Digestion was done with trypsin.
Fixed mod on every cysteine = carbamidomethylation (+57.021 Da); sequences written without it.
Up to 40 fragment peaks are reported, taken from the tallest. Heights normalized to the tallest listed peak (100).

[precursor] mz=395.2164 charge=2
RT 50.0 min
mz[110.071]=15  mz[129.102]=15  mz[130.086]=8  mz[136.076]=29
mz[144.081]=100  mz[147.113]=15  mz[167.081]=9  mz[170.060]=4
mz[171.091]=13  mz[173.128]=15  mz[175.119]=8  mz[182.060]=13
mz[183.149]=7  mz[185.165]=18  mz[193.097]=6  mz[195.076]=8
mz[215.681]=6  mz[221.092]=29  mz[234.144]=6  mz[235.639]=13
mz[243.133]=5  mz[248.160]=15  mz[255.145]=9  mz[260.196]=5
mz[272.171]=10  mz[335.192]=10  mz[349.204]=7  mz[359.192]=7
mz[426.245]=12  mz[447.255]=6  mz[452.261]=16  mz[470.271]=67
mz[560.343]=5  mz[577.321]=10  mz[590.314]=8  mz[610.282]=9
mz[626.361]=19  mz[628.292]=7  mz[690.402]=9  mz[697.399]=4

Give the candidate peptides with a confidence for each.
{"YGVPTPR": 0.98}

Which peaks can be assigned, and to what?
y4 470.271, immonium Y 136.076, b2 221.092, y6 626.361, y4-H2O 452.261, y4 2+ 235.639, y2 272.171, y2-NH3 255.145, y1 175.119, a2 193.097

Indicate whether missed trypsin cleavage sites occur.
Zero.